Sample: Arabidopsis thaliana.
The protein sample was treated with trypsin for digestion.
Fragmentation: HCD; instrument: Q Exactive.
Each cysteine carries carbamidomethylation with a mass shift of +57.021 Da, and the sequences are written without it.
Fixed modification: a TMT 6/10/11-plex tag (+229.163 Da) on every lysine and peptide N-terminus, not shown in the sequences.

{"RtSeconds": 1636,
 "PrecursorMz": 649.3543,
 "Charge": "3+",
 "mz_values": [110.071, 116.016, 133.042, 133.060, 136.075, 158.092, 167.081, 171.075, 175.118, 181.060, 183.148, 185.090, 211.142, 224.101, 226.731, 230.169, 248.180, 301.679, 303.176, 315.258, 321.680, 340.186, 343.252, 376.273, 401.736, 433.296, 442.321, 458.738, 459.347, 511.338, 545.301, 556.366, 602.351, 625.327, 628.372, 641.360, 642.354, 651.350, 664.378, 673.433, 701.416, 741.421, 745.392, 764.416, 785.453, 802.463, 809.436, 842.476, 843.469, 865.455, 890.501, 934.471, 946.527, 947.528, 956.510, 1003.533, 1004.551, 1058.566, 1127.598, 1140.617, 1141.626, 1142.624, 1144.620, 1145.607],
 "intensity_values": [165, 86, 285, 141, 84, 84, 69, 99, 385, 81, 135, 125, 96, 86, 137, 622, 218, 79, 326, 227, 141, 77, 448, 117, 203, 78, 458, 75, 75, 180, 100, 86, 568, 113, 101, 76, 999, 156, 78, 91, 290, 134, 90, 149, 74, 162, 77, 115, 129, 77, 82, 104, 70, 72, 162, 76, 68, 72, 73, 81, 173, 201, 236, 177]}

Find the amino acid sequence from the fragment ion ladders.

With m/z 649.3543 and charge 3+, the precursor has a neutral mass of 1945.041 Da.

Beginning at water plus a proton (19.018), read the y ions from the C-terminus:
y1 175.118: +156.100 = R
y2 303.176: +128.058 = Q
y4 545.301: +242.125 = a gap (could be E + L/I, in either order)
y5 642.354: +97.053 = P
y6 741.421: +99.067 = V
y7 842.476: +101.055 = T
From the last y ion to the whole peptide (MH+): 1103.57 = a gap (residues unknown)

Stepping through the b ions from the N-terminus, beginning from a proton (1.007):
b1 343.252: +342.245 = L/I with the terminal +229.16
b2 442.321: +99.069 = V
b3 602.351: +160.030 = C(+57.02)
b4 701.416: +99.065 = V
b5 802.463: +101.047 = T
b7 946.527: +144.064 = a gap (could be G + S, in either order)
b8 1003.533: +57.006 = G

Given the precursor mass, the b ion at 1003.533 and the y ion at 842.476 break bonds that are 101.05 apart: T

These singly charged ions give only part of the sequence: LVCVT[gap 144.064]GTTVP[gap 242.125]QR. Each L may be isoleucine.

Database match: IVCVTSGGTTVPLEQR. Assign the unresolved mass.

SG weighs 144.053, for the gap of 144.064.
LE weighs 242.127, for the gap of 242.125.
Whole peptide: calculated 1945.051 Da, measured 1945.041.

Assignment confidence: very high, 99%
Assigned peaks:
m/z 175.118: y(1)
m/z 303.176: y(2)
m/z 545.301: y(4)
m/z 642.354: y(5)
m/z 321.680: y(5)^2
m/z 741.421: y(6)
m/z 842.476: y(7)
m/z 343.252: b(1)
m/z 442.321: b(2)
m/z 602.351: b(3)
m/z 701.416: b(4)
m/z 802.463: b(5)
m/z 946.527: b(7)
m/z 1003.533: b(8)
m/z 158.092: y(1)-NH3
m/z 625.327: y(5)-NH3
m/z 315.258: a(1)
m/z 673.433: a(4)
m/z 183.148: int. PL-CO
m/z 211.142: int. PL
m/z 340.186: int. PLE
m/z 133.042: imm C(cam)
m/z 230.169: intact tag
m/z 947.528: b(7)+i
m/z 1004.551: b(8)+i